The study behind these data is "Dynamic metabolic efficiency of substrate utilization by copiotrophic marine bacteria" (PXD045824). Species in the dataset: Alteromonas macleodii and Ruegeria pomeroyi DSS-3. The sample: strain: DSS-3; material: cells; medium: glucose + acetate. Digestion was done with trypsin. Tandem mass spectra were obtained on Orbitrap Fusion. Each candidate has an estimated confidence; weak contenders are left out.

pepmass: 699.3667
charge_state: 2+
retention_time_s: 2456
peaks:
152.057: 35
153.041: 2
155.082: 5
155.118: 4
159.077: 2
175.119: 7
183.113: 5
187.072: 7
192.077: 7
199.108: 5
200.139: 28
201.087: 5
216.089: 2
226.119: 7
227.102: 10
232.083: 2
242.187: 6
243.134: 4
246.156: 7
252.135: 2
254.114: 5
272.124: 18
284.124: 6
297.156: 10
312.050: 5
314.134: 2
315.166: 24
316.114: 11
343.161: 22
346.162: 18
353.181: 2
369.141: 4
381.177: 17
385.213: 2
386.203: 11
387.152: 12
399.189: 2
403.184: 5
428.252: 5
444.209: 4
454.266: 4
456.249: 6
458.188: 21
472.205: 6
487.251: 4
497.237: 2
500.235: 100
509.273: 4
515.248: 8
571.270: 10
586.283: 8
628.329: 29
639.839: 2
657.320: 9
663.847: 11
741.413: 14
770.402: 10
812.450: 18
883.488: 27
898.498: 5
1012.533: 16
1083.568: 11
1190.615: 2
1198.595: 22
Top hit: AKDAEAALKPGPET (99%)
Modifications: none
Chemical formula: C60H100N16O22
Monoisotopic mass: 1396.7198 Da
Mass error: -0.7 ppm
Intensity explained: 78%
Backbone bonds with an ion: 12 of 13
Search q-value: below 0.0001
Order not shown by the fragments: P12-E13
Matched peaks: 155.08 -> internal PG, 159.08 -> internal DA-CO, 183.11 -> b2-NH3, 187.07 -> internal DA, 199.11 -> internal PE-CO, 200.14 -> b2, 201.09 -> internal AE, 227.10 -> internal PE, 242.19 -> internal LK, 252.14 -> internal PGP, 254.11 -> internal AEA-H2O, 272.12 -> internal AEA, 284.12 -> internal GPE, 297.16 -> b3-H2O, 315.17 -> b3, 316.11 -> internal DAE, 343.16 -> internal AEAA, 346.16 -> y3, 381.18 -> internal PGPE, 386.20 -> b4, 387.15 -> internal DAEA, 403.18 -> y4, 444.21 -> internal KDAE, 487.25 -> a5, 497.24 -> b5-H2O, 500.24 -> y5, 515.25 -> b5, 586.28 -> b6, 628.33 -> y6, 639.84 -> b13^2+, 657.32 -> b7, 663.85 -> y13^2+, 741.41 -> y7, 770.40 -> b8, 812.45 -> y8, 883.49 -> y9, 898.50 -> b9, 1012.53 -> y10, 1083.57 -> y11, 1198.60 -> y12